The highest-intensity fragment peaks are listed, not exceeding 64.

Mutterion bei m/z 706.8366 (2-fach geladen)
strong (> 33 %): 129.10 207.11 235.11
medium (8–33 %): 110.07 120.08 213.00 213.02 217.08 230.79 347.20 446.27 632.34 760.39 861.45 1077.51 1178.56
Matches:
* SFTDTTQADVATR (0.99)
Mods: none | Chemical formula: C58H93N17O24 | Mass error: +0.5 ppm | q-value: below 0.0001
Labelled peaks: 347.20 -> y3, 446.27 -> y4, 632.34 -> y6, 760.39 -> y7, 861.45 -> y8, 1077.51 -> y10, 1178.56 -> y11, 235.11 -> b2, 207.11 -> a2, 217.08 -> int. TD, 120.08 -> immonium F

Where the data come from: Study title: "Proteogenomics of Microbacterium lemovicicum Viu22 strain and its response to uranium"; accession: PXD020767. This one is from Microbacterium sp. LEw-1055. Conditions of this sample: strain: Viu22. Proteins were proteolysed with trypsin. Spectra were acquired on Q Exactive HF.